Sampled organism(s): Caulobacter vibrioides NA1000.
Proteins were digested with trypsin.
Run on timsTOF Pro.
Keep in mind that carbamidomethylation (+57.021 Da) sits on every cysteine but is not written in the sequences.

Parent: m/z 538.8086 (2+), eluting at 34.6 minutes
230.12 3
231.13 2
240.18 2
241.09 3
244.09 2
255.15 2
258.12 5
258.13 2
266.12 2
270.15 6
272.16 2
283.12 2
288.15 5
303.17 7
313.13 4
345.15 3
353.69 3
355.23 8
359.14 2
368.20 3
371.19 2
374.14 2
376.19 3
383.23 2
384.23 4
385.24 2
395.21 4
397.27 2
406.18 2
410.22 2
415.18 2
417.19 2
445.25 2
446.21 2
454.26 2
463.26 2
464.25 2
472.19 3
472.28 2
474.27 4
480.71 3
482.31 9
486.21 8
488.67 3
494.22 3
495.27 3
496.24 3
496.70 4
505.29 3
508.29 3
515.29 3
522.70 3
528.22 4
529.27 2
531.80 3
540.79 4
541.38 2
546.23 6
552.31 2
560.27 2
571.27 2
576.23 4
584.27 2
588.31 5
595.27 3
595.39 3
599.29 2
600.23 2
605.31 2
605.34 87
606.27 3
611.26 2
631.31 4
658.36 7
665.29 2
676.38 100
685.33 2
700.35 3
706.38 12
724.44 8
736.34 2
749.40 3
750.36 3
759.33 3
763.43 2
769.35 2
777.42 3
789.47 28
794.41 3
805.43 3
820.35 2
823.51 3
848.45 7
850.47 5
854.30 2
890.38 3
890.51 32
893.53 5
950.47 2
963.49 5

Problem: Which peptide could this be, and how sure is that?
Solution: SVTIAPLGYR
How sure: 0.99

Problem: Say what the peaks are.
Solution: y6 (676.38), y5 (605.34), y8 (890.51), y7 (789.47), y5^2 (303.17), b3-H2O (270.15), y5-NH3 (588.31), b3 (288.15), y4 (508.29), b4-H2O (383.23), b5 (472.28), b5-H2O (454.26)

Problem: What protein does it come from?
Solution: NAD(P)H:FMN oxidoreductase family protein (CCNA_01516, A0A0H3C7J6), residues 176 to 185.

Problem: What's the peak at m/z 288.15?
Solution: m/z 288.15 is b3: the first 3 residues (SVT), charge 1+.

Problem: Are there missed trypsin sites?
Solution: Count: 0.

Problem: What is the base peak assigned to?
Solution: At m/z 676.38 the ion is y6, which denotes the last 6 residues (APLGYR), charge 1+.